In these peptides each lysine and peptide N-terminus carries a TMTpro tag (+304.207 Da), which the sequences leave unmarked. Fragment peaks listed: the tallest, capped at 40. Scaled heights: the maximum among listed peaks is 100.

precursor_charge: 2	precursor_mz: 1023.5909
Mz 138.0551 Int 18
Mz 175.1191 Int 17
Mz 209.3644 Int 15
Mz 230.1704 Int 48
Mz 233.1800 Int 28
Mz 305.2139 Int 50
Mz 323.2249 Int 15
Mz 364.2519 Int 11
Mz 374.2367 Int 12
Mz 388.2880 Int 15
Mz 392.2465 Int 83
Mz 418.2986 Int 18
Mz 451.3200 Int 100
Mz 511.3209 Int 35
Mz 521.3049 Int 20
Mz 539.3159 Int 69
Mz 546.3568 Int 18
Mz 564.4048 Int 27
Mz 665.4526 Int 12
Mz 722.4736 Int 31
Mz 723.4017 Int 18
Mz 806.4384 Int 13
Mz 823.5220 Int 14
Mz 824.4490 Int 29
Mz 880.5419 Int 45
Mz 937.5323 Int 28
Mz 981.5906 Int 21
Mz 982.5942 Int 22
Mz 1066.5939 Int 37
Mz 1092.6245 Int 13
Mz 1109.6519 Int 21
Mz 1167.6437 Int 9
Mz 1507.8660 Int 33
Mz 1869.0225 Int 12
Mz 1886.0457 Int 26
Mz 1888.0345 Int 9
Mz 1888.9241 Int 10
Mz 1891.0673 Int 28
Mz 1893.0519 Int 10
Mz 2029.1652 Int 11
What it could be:
#1 SFPSTLQTGTGTLK: confident
Molecular formula: C79[13C]14H154N18[15N]4O28
Bond coverage: 12 of 13
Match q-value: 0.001
Cleavage: one end was not made by the enzyme
Fragment assignments:
intact tag 305.2139
a1 364.2519
b1 392.2465
y1 451.3200
a2 511.3209
b2-H2O 521.3049
b2 539.3159
y2 564.4048
y3 665.4526
y4 722.4736
b4 723.4017
b5-H2O 806.4384
y5 823.5220
b5 824.4490
y6 880.5419
b6 937.5323
y7 981.5906
y7 M+1 982.5942
y8-NH3 1092.6245
y8 1109.6519
y12 1507.8660

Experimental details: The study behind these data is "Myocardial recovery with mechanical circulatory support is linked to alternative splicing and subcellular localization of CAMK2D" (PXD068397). Organism of origin: Homo sapiens. The digesting enzyme was trypsin. Instrument = Q Exactive HF-X. Processing: isotope clusters collapsed and converted to charge 1; other peaks left as measured.